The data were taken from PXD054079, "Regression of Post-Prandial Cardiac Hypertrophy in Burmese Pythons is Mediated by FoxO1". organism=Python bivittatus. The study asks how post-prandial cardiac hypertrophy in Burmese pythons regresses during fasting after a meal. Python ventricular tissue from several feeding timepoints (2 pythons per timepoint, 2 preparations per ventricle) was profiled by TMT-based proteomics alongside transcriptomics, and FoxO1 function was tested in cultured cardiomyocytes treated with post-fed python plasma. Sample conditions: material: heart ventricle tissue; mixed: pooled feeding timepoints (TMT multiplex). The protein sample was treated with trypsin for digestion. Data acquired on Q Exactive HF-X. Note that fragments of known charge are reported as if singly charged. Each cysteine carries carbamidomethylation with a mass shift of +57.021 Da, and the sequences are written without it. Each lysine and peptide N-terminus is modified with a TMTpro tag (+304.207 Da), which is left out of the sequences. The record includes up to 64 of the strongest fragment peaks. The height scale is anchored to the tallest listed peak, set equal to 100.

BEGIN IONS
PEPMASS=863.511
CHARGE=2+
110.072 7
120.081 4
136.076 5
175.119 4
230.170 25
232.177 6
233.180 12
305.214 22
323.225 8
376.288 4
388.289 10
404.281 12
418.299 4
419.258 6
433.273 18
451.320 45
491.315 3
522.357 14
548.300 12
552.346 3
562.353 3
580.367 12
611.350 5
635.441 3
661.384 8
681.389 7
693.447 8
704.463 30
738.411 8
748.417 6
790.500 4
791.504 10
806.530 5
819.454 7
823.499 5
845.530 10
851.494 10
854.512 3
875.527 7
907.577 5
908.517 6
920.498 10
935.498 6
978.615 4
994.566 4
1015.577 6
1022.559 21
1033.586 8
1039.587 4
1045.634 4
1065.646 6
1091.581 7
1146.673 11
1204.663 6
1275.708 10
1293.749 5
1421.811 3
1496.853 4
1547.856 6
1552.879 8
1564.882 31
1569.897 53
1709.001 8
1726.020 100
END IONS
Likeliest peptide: NELSATLIEK (0.90)
Calculated monoisotopic mass: 1725.0169 Da; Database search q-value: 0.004; From protein: Golgin subfamily B member 1-like (LOC103068168, A0A9F5J1U6); Residues: 1880-1889
Peak annotations: {"tag ion": 305.214, "b1": 419.258, "y1": 451.320, "b2": 548.300, "y2-H2O": 562.353, "y2": 580.367, "b3": 661.384, "y3": 693.447, "b4": 748.417, "y4": 806.530, "b5": 819.454, "parent-H2O(2+)": 854.512, "y5": 907.577, "b6": 920.498, "y6": 978.615, "b7-H2O": 1015.577, "b7": 1033.586, "y7": 1065.646, "b8": 1146.673, "b9": 1275.708, "parent": 1726.020}